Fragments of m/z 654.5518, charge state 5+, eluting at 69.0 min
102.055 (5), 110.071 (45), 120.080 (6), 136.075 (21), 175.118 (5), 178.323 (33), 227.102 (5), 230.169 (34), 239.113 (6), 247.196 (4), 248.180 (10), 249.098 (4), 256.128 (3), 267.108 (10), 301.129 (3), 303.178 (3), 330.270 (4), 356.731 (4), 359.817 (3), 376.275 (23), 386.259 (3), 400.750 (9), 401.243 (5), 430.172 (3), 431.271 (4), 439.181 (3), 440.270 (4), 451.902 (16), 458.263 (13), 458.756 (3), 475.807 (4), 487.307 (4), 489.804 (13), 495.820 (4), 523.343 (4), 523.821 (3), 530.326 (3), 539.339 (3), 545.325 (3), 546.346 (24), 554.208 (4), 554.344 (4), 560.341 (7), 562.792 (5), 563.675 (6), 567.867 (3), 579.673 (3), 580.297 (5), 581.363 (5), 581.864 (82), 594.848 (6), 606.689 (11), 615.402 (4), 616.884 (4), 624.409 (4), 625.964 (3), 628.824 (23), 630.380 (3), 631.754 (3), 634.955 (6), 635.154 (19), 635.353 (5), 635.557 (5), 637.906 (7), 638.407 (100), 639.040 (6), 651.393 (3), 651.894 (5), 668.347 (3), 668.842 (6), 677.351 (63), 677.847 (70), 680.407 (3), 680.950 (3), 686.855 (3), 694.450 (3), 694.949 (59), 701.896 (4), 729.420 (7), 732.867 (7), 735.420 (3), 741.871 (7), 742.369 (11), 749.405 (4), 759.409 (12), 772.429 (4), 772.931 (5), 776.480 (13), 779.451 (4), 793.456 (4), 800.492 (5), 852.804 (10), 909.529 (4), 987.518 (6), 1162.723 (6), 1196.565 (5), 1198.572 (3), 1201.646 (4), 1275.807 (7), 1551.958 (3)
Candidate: [+229.1629]-K[+229.1629]YEVLALLYHEPPEDDK[+229.1629]AS[+79.9663]QR (confidence 99%)
Modifications: a TMT 6/10/11-plex tag on the N-terminus, a TMT 6/10/11-plex tag on K1, a TMT 6/10/11-plex tag on K17 and phosphorylation on S19
Theoretical neutral mass: 3267.7149 Da
Precursor mass error: +2.3 ppm
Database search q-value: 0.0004
Protein: Calsequestrin-1 (Casq1, O09165)
Measured neutral mass: 3267.723 Da
Assignments: 175.118 = y1; 303.178 = y2; 440.270 = b3++; 489.804 = b4++; 546.346 = b5++; 1162.723 = b6; 581.864 = b6++; 1275.807 = b7; 638.407 = b7++; 694.949 = b8++; 1551.958 = b9; 776.480 = b9++; 563.675 = b10+++; 909.529 = b11++; 606.689 = b11+++; 639.040 = b12+++; 800.492 = y5-H3PO4; 400.750 = y5-H3PO4++; 458.263 = y6-H3PO4++; 580.297 = y8-H3PO4++; 628.824 = y9-H3PO4++; 677.351 = y10-H3PO4++; 741.871 = y11-H3PO4++; 634.955 = parent-H3PO4^5; 227.102 = internal-EP; 239.113 = internal-HE-CO; 249.098 = internal-HE-H2O; 267.108 = internal-HE; 301.129 = internal-YH; 430.172 = internal-YHE; 439.181 = internal-PPED; 554.208 = internal-PPEDD; 102.055 = E immonium; 110.071 = H immonium; 136.075 = Y immonium; 230.169 = whole tag; 635.154 = parent-H3PO4^5 13C; 635.353 = parent-H3PO4^5 13C2; 635.557 = parent-H3PO4^5 13C3; 677.847 = y10-H3PO4++ 13C; 742.369 = y11-H3PO4++ 13C

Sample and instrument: The sample comes from Mus musculus. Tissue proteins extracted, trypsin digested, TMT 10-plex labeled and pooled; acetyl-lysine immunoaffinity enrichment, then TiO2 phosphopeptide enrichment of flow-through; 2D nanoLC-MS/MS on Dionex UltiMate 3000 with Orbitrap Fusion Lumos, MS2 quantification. Sample details: strain: C57BL/6J; material: quadriceps muscle; extract: TiO2 phosphopeptide enrichment (acetyl-lysine flow-through); sex: female; mixed groups: young, aged, aged + Corylin, pooled reference. Proteins were cut into peptides with trypsin. Instrument of acquisition: Orbitrap Fusion Lumos.